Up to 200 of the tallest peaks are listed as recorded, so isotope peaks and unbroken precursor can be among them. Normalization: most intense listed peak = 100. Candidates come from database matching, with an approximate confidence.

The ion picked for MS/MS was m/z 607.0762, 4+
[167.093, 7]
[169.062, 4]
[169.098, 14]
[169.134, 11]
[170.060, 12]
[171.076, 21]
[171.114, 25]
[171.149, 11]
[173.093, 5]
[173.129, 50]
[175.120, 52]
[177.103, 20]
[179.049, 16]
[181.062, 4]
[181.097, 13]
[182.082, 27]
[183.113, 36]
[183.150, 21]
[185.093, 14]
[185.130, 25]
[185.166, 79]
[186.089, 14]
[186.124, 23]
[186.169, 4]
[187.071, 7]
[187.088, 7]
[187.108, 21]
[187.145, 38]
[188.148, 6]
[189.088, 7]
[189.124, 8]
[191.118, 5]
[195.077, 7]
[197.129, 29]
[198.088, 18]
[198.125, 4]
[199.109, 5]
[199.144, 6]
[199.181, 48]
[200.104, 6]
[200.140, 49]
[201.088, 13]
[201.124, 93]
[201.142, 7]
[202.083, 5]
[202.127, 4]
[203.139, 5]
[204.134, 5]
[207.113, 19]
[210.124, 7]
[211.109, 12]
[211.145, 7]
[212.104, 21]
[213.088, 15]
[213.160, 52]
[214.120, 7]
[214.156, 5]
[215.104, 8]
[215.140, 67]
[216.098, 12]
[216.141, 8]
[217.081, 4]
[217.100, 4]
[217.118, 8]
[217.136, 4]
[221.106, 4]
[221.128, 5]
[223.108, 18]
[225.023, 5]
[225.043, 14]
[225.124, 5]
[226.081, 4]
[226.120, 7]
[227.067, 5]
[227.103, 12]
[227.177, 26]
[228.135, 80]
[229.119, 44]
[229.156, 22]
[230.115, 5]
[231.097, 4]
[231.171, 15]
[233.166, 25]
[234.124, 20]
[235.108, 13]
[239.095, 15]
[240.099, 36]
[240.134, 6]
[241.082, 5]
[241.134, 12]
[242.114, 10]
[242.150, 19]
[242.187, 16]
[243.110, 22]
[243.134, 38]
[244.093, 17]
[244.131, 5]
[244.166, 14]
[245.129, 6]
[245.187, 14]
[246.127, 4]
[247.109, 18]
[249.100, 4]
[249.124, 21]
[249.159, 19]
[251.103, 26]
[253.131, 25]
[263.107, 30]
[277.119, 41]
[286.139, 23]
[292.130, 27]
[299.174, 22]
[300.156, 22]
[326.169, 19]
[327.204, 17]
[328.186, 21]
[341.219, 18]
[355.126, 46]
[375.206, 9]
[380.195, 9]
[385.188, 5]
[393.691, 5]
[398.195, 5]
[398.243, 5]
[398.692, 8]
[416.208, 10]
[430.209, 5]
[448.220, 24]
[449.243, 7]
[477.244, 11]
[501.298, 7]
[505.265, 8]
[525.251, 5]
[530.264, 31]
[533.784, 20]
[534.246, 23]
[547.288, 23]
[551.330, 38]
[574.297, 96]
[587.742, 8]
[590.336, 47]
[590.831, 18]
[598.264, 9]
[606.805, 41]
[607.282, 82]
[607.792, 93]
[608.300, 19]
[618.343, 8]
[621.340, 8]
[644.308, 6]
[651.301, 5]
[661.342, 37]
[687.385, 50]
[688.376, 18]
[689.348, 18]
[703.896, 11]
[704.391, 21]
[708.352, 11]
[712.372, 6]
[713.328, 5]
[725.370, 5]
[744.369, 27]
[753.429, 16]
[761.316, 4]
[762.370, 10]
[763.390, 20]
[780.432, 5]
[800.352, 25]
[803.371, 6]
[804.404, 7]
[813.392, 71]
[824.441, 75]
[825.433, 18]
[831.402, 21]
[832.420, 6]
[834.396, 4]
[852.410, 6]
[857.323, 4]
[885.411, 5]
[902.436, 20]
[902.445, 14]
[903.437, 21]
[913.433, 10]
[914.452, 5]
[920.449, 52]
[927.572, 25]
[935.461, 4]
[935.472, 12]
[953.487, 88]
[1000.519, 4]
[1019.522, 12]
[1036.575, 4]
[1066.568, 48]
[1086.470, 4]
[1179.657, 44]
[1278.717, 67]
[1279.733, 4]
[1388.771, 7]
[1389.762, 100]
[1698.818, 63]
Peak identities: 175.120 [y1], 186.124 [b1], 216.098 [b3-NH3^2], 299.174 [internal AVQ], 327.204 [internal VQV], 341.219 [internal QVL], 380.195 [internal IEH], 398.243 [internal AVQV], 416.208 [b7-H2O^2], 430.209 [b3-H2O], 448.220 [b3], 477.244 [y8^2], 530.264 [b4-NH3], 533.784 [y9^2], 547.288 [b4], 574.297 [y5], 590.336 [y10^2], 644.308 [b5-NH3], 661.342 [b5], 687.385 [y6], 703.896 [y12^2], 744.369 [b6-H2O], 753.429 [y13^2], 762.370 [b6], 780.432 [y14-NH3^2], 824.441 [y7], 831.402 [b7-H2O], 902.436 [b8-H2O], 903.437 [b8-NH3], 920.449 [b8], 935.472 [y8-H2O], 953.487 [y8], 1019.522 [b9], 1066.568 [y9], 1179.657 [y10], 1278.717 [y11], 1388.771 [y12-H2O], 1389.762 [y12-NH3]
Sequence: (cam)-KFDVNTSAVQVLIEHIGNLDR
Estimated confidence: likely
Lower-ranked matches: K(cam)FDVNTSAVQVLIEHIGNLDR (long shot)
Measured neutral mass: 2424.276 Da

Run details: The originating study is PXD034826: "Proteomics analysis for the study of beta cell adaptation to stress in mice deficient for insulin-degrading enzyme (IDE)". Sample organism: Mus musculus. Recorded for this sample: strain: NOD; material: pancreatic islets. Peptides were produced with trypsin as the protease. Analysis was carried out on timsTOF. The peak lists were processed by MaxQuant, which moves fragments of known charge to their 1+ m/z.